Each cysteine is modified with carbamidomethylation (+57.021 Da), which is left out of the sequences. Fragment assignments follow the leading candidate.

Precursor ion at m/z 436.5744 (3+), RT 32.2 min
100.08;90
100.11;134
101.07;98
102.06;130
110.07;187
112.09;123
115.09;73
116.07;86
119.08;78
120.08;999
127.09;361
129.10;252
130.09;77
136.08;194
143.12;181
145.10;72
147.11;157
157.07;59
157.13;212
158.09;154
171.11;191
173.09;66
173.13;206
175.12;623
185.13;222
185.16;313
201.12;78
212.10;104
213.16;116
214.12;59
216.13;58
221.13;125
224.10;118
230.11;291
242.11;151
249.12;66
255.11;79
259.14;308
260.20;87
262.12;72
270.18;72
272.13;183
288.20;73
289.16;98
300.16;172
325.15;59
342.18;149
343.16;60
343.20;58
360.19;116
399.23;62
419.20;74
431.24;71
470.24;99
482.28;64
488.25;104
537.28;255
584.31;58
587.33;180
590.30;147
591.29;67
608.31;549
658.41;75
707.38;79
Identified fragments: {"y1": 175.12, "y2": 289.16, "y4": 537.28, "y5": 608.31, "y6": 707.38, "b2": 259.14, "b3": 360.19, "b4": 488.25, "y1-NH3": 158.09, "y2-NH3": 272.13, "y3-NH3": 419.20, "y5-H2O": 590.30, "y5-NH3": 591.29, "b2-NH3": 242.11, "b3-H2O": 342.18, "b3-NH3": 343.16, "b4-H2O": 470.24, "b5-NH3": 584.31, "internal VA-CO": 143.12, "internal AT-CO": 145.10, "internal VA": 171.11, "internal AT": 173.09, "internal LV-CO": 185.16, "internal TQ-H2O": 212.10, "internal LV": 213.16, "internal TF-CO": 221.13, "internal TQ": 230.11, "internal TF": 249.12, "internal FN": 262.12, "internal TQL": 343.20, "immonium Q": 101.07, "immonium R-NH3": 112.09, "immonium F": 120.08}
Possible peptides:
  SK[+43.0058]TQLVATFNR [likely, 65%]
  [+43.0058]-SKTQLVATFNR [long shot, 25%]
These differ only in where the modification sits.

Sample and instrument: Digestion of the proteins employed trypsin. Fragmentation method: HCD.